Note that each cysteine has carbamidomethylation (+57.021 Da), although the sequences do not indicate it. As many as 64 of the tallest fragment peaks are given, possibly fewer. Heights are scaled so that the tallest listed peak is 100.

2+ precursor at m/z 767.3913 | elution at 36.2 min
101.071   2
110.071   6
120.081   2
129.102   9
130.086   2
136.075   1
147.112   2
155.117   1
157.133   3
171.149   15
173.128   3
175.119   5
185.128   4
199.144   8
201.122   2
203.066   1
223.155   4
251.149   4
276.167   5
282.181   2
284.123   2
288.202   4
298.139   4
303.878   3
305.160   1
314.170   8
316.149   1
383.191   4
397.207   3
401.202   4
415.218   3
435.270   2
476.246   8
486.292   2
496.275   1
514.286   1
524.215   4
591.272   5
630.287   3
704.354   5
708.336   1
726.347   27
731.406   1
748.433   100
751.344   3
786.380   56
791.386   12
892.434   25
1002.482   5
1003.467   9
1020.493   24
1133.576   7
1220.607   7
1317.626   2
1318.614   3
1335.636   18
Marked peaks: 175.119 y1; 276.167 y2; 476.246 y4; 591.272 y5; 704.354 y6; 791.386 y7; 892.434 y8; 1020.493 y9; 1133.576 y10; 1220.607 y11; 1335.636 y12; 199.144 b2; 314.170 b3; 401.202 b4; 514.286 b5; 1002.482 y9-18; 1003.467 y9-17; 1317.626 y12-18; 1318.614 y12-17; 383.191 b4-18; 496.275 b5-18; 171.149 a2; 486.292 a5; 173.128 internal SL-28; 201.122 internal SL; 203.066 internal DS; 298.139 internal DSL-18; 316.149 internal DSL; 415.218 internal VDSL; 101.071 imm Q
Putative peptide: VVDSLQTSLDAETR, firm, 99%
Mods: none
Elemental formula: C63H108N18O26
Theoretical neutral mass: 1532.7682 Da
Bonds covered: 11 of 13
Precursor neutral mass: 1532.768 Da

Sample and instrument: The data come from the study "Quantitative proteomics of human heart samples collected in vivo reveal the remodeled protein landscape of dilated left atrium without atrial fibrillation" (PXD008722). The sample derives from Homo sapiens. Experimental condition: material: right atrium biopsy; clinical group: mitral valve regurgitation; fraction: 12. Enzyme used for proteolysis: trypsin. Instrument: Q Exactive, HCD.